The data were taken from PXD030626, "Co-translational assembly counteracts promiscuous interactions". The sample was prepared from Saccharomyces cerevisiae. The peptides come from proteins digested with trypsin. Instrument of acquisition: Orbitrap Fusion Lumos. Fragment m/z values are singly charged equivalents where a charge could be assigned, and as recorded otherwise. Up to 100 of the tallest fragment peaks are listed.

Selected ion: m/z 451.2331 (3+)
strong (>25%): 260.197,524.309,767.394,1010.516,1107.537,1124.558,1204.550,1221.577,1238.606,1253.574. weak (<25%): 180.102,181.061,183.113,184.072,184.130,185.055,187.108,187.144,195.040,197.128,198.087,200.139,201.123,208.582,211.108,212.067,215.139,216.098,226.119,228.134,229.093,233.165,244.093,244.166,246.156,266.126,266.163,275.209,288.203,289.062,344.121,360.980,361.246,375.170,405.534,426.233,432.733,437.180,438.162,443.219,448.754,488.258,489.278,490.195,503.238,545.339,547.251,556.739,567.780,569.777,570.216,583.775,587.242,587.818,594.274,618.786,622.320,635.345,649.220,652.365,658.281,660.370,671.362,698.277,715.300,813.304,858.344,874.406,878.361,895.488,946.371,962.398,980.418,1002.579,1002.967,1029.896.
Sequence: INNDKDQYTIK
Est. probability: 0.99
Chemical formula: C58H94N16O21; Intensity explained: 54%; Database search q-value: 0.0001; Protein match: Serine/threonine-protein phosphatase 2A 56 kDa regulatory subunit delta isoform (RTS1, P38903); Position in protein: 717-727; Precursor neutral mass: 1350.677 Da; Stretches of unproven order: I10-K11
Fragment annotation: 260.197 [y2]; 361.246 [y3]; 524.309 [y4]; 652.365 [y5]; 767.394 [y6]; 895.488 [y7]; 1010.516 [y8]; 1124.558 [y9]; 1238.606 [y10]; 228.134 [b2]; 635.345 [y5-NH3]; 1107.537 [y9-NH3]; 1221.577 [y10-NH3]; 211.108 [b2-NH3]; 200.139 [a2]; 187.144 [int(TI-CO)]; 197.128 [int(TI-H2O)]; 215.139 [int(TI)]; 216.098 [int(DQ-CO)]; 229.093 [int(NN)]; 244.093 [int(DQ)]; 344.121 [int(NND)]